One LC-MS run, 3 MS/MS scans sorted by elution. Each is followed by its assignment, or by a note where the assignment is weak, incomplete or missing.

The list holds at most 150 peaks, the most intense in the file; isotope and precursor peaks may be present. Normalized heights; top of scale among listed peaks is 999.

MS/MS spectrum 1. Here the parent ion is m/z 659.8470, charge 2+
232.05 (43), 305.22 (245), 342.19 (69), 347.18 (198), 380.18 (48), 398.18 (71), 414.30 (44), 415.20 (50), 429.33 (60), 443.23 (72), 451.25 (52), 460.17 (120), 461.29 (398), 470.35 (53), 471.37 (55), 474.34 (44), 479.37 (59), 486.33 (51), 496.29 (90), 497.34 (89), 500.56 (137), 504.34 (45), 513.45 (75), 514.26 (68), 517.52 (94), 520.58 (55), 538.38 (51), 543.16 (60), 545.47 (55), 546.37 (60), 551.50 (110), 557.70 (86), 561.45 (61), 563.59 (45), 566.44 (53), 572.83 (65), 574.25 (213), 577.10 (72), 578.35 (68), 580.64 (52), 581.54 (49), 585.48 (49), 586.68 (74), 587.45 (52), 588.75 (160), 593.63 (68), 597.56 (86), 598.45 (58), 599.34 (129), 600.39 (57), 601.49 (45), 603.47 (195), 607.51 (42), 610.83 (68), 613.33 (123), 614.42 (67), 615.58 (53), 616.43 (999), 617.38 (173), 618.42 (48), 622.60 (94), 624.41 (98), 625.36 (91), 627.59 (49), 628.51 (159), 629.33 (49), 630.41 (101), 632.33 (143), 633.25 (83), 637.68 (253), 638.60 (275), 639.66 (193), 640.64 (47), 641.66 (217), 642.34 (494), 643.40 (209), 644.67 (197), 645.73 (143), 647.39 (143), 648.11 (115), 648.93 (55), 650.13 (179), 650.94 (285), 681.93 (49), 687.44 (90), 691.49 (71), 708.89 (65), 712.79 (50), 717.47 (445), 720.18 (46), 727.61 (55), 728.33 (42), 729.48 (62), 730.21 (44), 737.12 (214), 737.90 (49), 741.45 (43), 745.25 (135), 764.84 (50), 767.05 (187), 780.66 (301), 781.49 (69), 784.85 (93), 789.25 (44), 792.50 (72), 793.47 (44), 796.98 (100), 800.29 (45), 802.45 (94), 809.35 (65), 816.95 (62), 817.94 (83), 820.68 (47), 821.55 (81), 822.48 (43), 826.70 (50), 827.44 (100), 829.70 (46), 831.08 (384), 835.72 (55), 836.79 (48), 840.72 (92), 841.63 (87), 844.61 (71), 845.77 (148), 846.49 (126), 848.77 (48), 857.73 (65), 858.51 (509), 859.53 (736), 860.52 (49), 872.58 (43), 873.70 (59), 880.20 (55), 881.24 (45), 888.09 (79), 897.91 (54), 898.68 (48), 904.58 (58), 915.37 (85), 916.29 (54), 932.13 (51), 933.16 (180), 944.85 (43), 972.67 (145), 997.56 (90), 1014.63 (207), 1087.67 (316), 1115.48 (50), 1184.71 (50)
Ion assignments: {"305.22": "y3+ +TGK", "461.29": "y5+ +GV", "687.44": "y7+ +LI", "802.45": "y8+ +D", "859.53": "y9+ +G", "972.67": "y10+ +L", "1087.67": "y11+ +D", "232.05": "b2+ +(+57.02)-SS", "347.18": "b3+ +D", "460.17": "b4+ +L", "632.33": "b6+ +GD", "745.25": "b7+ +L", "858.51": "b8+ +I", "915.37": "b9+ +G", "1014.63": "b10+ +V", "650.94": "prec-H2O++", "860.52": "y9+ isotope", "916.29": "b9+ isotope"}
Peptide call: (+57.02)-SSDLGDLIGVTGK
Probability correct: 65%
Lower-ranked matches: SSD(+57.02)LGDLIGVTGK [5%]
Neutral mass: 1317.679 Da

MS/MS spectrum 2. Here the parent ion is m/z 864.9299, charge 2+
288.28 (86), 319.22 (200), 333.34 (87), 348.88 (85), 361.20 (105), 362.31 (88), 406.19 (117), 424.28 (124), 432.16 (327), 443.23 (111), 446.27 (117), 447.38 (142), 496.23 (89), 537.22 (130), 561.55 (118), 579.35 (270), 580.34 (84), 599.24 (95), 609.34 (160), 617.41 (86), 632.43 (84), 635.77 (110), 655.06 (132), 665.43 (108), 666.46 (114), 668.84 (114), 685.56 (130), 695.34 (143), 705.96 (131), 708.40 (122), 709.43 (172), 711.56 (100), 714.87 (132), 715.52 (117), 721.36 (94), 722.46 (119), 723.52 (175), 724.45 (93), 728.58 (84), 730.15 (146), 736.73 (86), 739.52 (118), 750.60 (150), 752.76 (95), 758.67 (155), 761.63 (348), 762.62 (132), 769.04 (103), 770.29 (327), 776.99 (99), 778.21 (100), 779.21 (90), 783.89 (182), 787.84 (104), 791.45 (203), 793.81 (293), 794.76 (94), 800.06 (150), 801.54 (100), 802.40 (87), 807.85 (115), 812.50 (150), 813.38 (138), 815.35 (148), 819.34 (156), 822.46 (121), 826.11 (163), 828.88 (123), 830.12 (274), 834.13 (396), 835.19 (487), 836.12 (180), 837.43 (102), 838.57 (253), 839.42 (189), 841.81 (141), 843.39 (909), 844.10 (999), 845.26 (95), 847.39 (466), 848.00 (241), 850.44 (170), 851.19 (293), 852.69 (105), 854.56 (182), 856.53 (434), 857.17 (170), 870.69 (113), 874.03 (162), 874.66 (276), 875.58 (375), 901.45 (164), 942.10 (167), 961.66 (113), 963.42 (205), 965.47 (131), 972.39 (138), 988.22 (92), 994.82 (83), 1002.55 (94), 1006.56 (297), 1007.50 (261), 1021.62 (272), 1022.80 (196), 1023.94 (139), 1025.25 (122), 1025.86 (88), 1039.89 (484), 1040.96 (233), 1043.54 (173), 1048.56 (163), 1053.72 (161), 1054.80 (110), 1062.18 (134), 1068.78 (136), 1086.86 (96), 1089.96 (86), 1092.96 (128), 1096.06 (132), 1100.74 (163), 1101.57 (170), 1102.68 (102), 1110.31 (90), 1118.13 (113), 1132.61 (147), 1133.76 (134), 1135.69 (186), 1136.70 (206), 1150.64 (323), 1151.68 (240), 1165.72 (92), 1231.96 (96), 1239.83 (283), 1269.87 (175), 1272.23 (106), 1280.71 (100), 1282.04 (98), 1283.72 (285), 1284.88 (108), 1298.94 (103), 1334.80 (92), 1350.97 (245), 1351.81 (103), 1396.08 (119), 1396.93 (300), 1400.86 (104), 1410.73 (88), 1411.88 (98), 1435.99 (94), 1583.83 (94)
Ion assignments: {"361.20": "y3+ +LTK", "561.55": "y5+ +TV", "874.66": "y8+ +PSE", "1021.62": "y9+ +M(+15.99)", "1150.64": "y10+ +E", "1410.73": "y12+ +LF", "770.29": "y13++ +Q", "319.22": "b2+ +(+43.01)-FQ", "432.16": "b3+ +L", "579.35": "b4+ +F", "708.40": "b5+ +E", "837.43": "b6-H2O+", "580.34": "b4+ isotope", "1022.80": "y9+ isotope", "1151.68": "y10+ isotope"}
Peptide call: (+43.01)-FQLFEM(+15.99)PSETVLTK
Probability correct: 90%
Monoisotopic mass: 1727.8440 Da | Error: +0.7 ppm | Cleavages seen: 8 of 13 | From protein: Acetate kinase (ackA, P37877) | Neutral mass: 1727.845 Da | Order not shown by the fragments: P7-E9, T10-V11, L12-K14

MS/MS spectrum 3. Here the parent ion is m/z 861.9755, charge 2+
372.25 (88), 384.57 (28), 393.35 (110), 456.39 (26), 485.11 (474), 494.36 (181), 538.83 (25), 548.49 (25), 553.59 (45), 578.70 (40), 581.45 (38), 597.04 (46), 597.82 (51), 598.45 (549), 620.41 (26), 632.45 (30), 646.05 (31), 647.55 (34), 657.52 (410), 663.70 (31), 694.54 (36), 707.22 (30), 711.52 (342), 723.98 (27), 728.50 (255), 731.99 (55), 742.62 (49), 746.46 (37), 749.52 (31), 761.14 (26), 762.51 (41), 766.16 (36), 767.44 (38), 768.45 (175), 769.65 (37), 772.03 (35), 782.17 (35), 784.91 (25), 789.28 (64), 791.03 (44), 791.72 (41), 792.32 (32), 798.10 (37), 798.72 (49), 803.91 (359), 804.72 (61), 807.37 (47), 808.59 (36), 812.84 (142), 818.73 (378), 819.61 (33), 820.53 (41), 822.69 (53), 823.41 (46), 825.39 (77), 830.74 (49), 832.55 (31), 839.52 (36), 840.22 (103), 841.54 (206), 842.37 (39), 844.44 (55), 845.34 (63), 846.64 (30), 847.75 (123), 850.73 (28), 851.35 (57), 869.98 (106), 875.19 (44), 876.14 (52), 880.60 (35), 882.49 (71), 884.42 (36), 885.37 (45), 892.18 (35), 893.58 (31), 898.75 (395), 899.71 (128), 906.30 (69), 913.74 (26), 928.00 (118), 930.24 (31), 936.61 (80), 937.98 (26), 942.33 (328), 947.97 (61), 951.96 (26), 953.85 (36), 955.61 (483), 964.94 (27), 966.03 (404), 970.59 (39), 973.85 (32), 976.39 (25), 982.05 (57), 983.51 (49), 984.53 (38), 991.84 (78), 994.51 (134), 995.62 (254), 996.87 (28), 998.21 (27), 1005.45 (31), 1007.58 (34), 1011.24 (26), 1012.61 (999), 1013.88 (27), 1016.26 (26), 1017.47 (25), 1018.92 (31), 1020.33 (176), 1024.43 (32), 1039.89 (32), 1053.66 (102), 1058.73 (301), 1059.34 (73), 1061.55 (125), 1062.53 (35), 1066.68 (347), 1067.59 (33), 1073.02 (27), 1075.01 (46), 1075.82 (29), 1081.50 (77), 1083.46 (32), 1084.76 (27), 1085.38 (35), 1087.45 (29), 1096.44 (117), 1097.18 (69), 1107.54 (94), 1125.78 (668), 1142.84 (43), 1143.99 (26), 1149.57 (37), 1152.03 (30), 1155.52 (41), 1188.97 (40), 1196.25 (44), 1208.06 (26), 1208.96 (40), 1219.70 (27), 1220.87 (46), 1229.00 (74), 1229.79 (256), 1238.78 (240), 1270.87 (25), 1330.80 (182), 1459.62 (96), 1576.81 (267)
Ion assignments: {"393.35": "y3+ +FVK", "494.36": "y4+ +T", "657.52": "y5+ +Y", "728.50": "y6+ +A", "841.54": "y7+ +L", "898.75": "y8+ +G", "955.61": "y9+ +G", "1012.61": "y10+ +G", "1125.78": "y11+ +I", "1238.78": "y12+ +I", "372.25": "b3+ +(+43.01)-VDN", "598.45": "b5+ +LI", "711.52": "b6+ +I", "768.45": "b7+ +G", "882.49": "b9+ +GG", "995.62": "b10+ +L", "1066.68": "b11+ +A", "1229.79": "b12+ +Y", "1330.80": "b13+ +T", "1576.81": "b15+ +FV", "880.60": "y8-H2O+", "581.45": "b5-NH3+", "694.54": "b6-NH3+", "769.65": "b7+ isotope", "842.37": "y7+ isotope", "899.71": "y8+ isotope", "1067.59": "b11+ isotope"}
Peptide call: (+43.01)-VDNLIIGGGLAYTFVK
Probability correct: 90%
Monoisotopic mass: 1721.9352 Da | Error: +0.7 ppm | Cleavages seen: 12 of 15 | From protein: Phosphoglycerate kinase (pgk, P40924) | Neutral mass: 1721.936 Da | Order not shown by the fragments: V1-N3, F14-V15

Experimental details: The specimen is from Bacillus subtilis subsp. subtilis str. 168. Experimental condition: strain: 168 trp+; material: cells; extract: Lys-C digest; method: LTQ Orbitrap Elite, CID. Precursors were fragmented using CID. Fragment masses are of low resolution, good to about 0.5 m/z.